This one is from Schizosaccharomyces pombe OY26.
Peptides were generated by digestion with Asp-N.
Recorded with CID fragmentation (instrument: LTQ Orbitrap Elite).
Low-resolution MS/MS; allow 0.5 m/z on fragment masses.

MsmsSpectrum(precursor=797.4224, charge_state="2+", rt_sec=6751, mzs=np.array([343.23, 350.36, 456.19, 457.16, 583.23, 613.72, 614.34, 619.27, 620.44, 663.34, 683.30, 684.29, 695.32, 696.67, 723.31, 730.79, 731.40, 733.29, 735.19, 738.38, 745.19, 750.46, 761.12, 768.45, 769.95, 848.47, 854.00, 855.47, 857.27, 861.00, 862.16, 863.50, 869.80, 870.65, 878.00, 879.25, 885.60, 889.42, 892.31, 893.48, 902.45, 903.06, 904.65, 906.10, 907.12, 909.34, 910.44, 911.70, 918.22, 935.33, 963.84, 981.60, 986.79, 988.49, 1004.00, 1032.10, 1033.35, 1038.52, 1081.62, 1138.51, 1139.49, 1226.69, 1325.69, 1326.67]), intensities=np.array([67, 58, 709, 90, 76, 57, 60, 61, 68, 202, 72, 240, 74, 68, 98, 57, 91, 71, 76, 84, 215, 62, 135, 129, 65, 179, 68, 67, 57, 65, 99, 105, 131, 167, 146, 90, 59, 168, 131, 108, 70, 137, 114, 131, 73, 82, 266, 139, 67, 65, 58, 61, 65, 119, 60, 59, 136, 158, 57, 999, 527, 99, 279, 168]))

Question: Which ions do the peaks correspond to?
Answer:
mz,ion
1138.51,y10
456.19,b4
1038.52,b9
1226.69,b11 +GM
1325.69,b12 +V
663.34,b12(2+)
684.29,b6 or y6
910.44,y8 or b8
457.16,b4 isotope
1139.49,y10 isotope
1326.67,b12 isotope

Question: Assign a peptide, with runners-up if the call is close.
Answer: {"DKIVPMLLQGMVYS": "99%"}